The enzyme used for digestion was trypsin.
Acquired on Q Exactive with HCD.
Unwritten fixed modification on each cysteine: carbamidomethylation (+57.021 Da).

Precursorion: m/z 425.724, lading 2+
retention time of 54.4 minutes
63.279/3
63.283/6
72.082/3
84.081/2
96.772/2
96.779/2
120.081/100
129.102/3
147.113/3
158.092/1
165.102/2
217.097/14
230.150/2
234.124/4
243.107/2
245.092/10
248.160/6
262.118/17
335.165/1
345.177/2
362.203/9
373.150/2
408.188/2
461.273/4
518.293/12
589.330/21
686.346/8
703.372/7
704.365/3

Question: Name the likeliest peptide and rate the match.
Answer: FNAGVNTK
Conf.: very high

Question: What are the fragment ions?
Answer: 147.11 is y1 | 248.16 is y2 | 362.20 is y3 | 461.27 is y4 | 518.29 is y5 | 589.33 is y6 | 703.37 is y7 | 262.12 is b2 | 129.10 is y1-H2O | 230.15 is y2-H2O | 345.18 is y3-NH3 | 686.35 is y7-NH3 | 245.09 is b2-NH3 | 373.15 is b4-NH3 | 234.12 is a2 | 243.11 is NAG internal | 72.08 is immonium V | 84.08 is immonium K-NH3 | 120.08 is immonium F

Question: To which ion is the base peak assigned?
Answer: Assignment for m/z 120.081: immonium F, i.e. the immonium ion of phenylalanine.

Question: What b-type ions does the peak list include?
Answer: b2.

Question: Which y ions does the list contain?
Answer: y1, y2, y3, y4, y5, y6 and y7.

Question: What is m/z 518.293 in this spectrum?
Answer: That's y5 at m/z 518.293, in other words the last 5 residues (GVNTK), charge 1+.